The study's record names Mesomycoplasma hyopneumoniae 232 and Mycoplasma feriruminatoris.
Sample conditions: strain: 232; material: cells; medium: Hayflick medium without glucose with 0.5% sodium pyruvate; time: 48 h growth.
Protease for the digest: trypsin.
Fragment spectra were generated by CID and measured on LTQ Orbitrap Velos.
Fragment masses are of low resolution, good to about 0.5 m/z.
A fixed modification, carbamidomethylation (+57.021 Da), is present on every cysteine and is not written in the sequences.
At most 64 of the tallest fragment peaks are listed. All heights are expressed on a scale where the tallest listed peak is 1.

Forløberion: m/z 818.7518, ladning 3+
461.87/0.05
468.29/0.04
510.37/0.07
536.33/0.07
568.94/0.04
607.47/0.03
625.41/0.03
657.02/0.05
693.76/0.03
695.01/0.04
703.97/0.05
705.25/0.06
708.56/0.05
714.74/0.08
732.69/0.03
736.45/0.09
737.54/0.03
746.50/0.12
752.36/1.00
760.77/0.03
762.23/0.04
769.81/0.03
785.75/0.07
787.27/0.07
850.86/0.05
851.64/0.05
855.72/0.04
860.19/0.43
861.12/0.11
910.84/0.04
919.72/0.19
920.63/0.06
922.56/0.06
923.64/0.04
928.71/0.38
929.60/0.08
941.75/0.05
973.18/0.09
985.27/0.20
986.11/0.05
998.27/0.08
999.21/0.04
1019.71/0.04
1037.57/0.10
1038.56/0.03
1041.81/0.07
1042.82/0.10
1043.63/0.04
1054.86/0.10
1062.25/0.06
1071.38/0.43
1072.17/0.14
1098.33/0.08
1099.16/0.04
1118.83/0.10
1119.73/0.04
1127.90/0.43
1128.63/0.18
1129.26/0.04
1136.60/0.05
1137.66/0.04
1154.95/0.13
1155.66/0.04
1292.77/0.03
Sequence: TVLGDIHPSELGVVDCHDHLIK
ID confidence: very high
Mods: only the fixed ones
Formula: C107H172N30O34S
Monoisotopic mass: 2453.2373 Da
Bonds covered: 14 of 21
From protein: Phosphotriesterase-related protein (mhp389, Q600R5)
Protein positions: 7-28
Species: Mesomycoplasma hyopneumoniae
Order not shown by the fragments: T1-V2, P8-L11, G12-V13, C16-H17, H19-L20
Peak assignments:
  510.37 y4+
  625.41 y5+
  922.56 y7+
  1037.57 y8+
  1136.60 y9+
  1292.77 y11+
  860.19 y15++
  928.71 y16++
  985.27 y17++
  1042.82 y18++
  1071.38 y19++
  1127.90 y20++
  752.36 y20+++
  736.45 b7+
  973.18 b18++
  1098.33 b20++
  1154.95 b21++
  607.47 y5-H2O+
  919.72 y16-H2O++
  1118.83 y20-H2O++
  468.29 b5-H2O+
  737.54 b7+ 13C
  923.64 y7+ 13C
  1038.56 y8+ 13C
  1137.66 y9+ 13C